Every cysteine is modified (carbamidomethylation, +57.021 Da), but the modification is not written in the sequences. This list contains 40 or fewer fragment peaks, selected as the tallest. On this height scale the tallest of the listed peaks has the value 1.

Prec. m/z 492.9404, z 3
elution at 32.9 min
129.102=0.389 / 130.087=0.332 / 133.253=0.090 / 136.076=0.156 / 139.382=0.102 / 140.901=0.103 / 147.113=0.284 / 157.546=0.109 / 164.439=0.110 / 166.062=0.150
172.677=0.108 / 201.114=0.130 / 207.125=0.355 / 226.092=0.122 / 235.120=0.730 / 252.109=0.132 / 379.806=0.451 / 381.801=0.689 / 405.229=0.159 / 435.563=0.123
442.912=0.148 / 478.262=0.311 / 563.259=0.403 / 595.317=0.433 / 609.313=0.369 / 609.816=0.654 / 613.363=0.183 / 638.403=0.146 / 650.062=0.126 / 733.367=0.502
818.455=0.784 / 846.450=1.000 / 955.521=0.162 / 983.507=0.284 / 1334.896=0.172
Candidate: YRENIGLHPHIK
Certainty: secure, 99%
Modified residues: none
Formula: C67H105N21O17
Bonds covered: 6 of 11
Organism: Plasmodium berghei
Annotation:
129.102=0.389 [y(1)-H2O+] / 130.087=0.332 [y(1)-NH3+] / 133.253=0.090 [n/a] / 136.076=0.156 [Imm-Y] / 139.382=0.102 [n/a] / 140.901=0.103 [n/a] / 147.113=0.284 [y(1)+] / 157.546=0.109 [n/a] / 164.439=0.110 [n/a] / 166.062=0.150 [n/a]
172.677=0.108 [n/a] / 201.114=0.130 [n/a] / 207.125=0.355 [n/a] / 226.092=0.122 [n/a] / 235.120=0.730 [n/a] / 252.109=0.132 [n/a] / 379.806=0.451 [n/a] / 381.801=0.689 [n/a] / 405.229=0.159 [n/a] / 435.563=0.123 [n/a]
442.912=0.148 [n/a] / 478.262=0.311 [n/a] / 563.259=0.403 [b(4)+] / 595.317=0.433 [n/a] / 609.313=0.369 [b(10)++] / 609.816=0.654 [n/a] / 613.363=0.183 [n/a] / 638.403=0.146 [n/a] / 650.062=0.126 [n/a] / 733.367=0.502 [b(6)+]
818.455=0.784 [a(7)+] / 846.450=1.000 [b(7)+] / 955.521=0.162 [a(8)+] / 983.507=0.284 [b(8)+] / 1334.896=0.172 [n/a]

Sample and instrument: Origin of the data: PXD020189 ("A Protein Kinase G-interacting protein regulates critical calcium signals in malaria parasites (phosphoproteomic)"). The material is from Plasmodium berghei ANKA. The study examines how the cGMP-dependent protein kinase PKG controls calcium signals in malaria parasites through its partner protein ICM1. Phosphoproteomic analysis in Plasmodium berghei gametocytes maps a densely phosphorylated ICM1 region whose phosphorylation depends on PKG activity. Experimental condition: strain: ANKA. Proteins were subjected to digestion with trypsin. Measured on Orbitrap Fusion Lumos.